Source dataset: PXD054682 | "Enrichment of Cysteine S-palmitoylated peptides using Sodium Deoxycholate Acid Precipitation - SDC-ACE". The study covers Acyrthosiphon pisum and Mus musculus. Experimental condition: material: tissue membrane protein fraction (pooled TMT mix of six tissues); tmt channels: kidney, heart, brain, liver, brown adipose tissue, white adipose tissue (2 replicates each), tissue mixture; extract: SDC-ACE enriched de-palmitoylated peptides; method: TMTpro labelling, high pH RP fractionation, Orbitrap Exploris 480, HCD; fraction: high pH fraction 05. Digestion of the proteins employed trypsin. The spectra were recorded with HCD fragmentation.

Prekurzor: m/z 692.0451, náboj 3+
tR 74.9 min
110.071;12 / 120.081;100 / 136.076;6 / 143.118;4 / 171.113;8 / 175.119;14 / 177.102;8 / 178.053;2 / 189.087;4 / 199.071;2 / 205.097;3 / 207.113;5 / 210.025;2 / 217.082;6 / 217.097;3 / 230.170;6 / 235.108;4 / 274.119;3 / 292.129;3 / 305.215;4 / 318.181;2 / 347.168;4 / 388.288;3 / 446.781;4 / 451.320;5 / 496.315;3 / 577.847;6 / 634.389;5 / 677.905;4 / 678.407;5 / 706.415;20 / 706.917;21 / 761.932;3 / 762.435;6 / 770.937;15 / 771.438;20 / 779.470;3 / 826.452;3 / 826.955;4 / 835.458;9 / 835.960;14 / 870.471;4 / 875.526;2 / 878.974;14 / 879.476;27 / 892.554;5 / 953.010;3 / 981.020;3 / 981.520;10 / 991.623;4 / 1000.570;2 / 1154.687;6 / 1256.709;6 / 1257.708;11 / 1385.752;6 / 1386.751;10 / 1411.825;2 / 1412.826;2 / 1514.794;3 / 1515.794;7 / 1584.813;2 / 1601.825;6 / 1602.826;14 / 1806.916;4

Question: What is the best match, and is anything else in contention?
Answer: {"LGFSEEGSLYVLK(+304.21)GDR": "99%"}

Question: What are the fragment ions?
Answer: immonium F (120.081), immonium Y (136.076), a(2) (143.118), b(2) (171.113), y(1) (175.119), GF-CO internal (177.102), SE-CO internal (189.087), SE-H2O internal (199.071), GF internal (205.097), FS-CO internal (207.113), SE internal (217.082), FS-H2O internal (217.097), FS internal (235.108), GFS-H2O internal (274.119), GFS internal (292.129), tag ion (305.215), b(3) (318.181), y(3) (347.168), y(5)^2+ (446.781), y(6)^2+ (496.315), y(7)^2+ (577.847), y(8)^2+ (634.389), y(9)^2+ (677.905), y(9)^2+ isotope (678.407), y(10)^2+ (706.415), y(10)^2+ isotope (706.917), y(11)-H2O^2+ (761.932), y(11)-H2O^2+ isotope (762.435), y(11)^2+ (770.937), y(11)^2+ isotope (771.438), y(4) (779.470), y(12)-H2O^2+ (826.452), y(12)-H2O^2+ isotope (826.955), y(12)^2+ (835.458), y(12)^2+ isotope (835.960), y(5)-NH3 (875.526), y(13)^2+ (878.974), y(13)^2+ isotope (879.476), y(5) (892.554), y(15)^2+ (981.020), y(6) (991.623), y(7) (1154.687), y(10) (1411.825), y(10) isotope (1412.826)

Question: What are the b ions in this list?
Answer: b2 and b3.

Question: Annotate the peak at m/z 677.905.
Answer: m/z 677.905 corresponds to y(9)^2+, i.e. the last 9 residues (SLYVLKGDR), charge 2+.